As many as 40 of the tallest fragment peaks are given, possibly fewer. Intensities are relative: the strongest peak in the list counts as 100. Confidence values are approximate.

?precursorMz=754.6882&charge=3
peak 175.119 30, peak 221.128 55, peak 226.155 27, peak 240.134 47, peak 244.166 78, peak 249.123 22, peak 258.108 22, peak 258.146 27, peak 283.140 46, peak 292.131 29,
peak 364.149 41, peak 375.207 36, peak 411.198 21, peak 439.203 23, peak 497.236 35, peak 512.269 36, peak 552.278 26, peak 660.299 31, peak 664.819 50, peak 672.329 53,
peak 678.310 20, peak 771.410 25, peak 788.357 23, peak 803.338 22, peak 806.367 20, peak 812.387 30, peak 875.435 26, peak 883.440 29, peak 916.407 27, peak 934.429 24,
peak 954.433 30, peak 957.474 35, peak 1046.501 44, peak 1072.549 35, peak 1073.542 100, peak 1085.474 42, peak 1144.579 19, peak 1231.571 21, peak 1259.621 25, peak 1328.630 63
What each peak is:
  244.166 y2
  375.207 y3
  512.269 y4
  883.440 y7
  1046.501 y8
  1231.571 y10
  1328.630 y11
  664.819 y11++
  258.146 b2
  678.310 b6
  806.367 b7
  934.429 b8
  226.155 y2-H2O
  240.134 b2-H2O
  497.236 b5-H2O
  249.123 b5-H2O++
  660.299 b6-H2O
  788.357 b7-H2O
  916.407 b8-H2O
  258.108 int GEA
  283.140 int QPG
  292.131 int YQ
  364.149 int EAY
  411.198 int QQPG
Leading candidate: EKGEAYQQPGQYEEIHMPK, almost certain, 99%
Elemental formula: C99H148N26O33S; Mass error: +0.2 ppm; Share of listed intensity explained: 59%; Measured neutral mass: 2261.043 Da; Order taken from the database: E1-K2, G3-Y6, G10-Q11, E13-I15, P18-K19

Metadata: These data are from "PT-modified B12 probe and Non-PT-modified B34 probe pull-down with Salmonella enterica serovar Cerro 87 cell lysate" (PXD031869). Sample: Salmonella enterica subsp. enterica serovar Cerro. Streptavidin bead pull-down with biotinylated DNA probes, SDS-PAGE, in-gel trypsin digestion, Strata X desalting, nano-LC C18 (44 min gradient), Q Exactive HCD MS/MS, Mascot search. Conditions of this sample: strain: Cerro 87; material: cell lysate pull-down; medium: LB; treatment: PT-modified DNA probe B12 pull-down. Protein cleavage by trypsin. Acquisition instrument: Q Exactive.